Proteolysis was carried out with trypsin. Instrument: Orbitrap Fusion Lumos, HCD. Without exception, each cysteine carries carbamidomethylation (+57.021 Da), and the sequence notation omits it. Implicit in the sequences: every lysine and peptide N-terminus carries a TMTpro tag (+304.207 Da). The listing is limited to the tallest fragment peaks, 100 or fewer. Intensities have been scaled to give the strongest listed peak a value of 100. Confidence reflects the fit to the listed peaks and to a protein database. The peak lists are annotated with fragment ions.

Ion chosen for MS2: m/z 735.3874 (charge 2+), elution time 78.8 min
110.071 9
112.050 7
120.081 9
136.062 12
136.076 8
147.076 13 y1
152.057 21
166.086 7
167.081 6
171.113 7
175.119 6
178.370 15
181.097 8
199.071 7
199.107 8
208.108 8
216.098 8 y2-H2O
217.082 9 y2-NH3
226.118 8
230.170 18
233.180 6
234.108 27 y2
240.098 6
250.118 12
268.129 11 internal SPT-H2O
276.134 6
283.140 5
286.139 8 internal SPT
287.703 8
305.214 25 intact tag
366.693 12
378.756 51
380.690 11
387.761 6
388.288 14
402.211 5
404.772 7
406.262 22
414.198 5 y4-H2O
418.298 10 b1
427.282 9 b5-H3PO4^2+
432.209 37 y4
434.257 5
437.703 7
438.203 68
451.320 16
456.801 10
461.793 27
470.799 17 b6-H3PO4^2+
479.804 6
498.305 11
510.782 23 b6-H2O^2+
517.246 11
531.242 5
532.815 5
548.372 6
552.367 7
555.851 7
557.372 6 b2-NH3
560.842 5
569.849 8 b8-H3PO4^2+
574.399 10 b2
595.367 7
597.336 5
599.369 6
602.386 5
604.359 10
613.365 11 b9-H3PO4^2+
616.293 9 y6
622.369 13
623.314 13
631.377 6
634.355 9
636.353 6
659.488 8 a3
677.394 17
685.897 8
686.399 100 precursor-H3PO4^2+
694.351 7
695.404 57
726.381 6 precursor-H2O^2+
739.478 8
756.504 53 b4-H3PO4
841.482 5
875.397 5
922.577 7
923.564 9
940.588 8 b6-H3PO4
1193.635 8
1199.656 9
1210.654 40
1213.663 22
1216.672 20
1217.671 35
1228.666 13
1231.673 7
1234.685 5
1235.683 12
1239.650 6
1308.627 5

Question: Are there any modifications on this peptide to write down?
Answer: Yes - phosphorylation on S4.

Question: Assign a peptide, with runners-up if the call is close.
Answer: LRLS[+79.9663]PSPTSQ
P(correct): 0.99
Could also be: n/a

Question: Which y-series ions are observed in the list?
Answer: y1, y2, y4 and y6.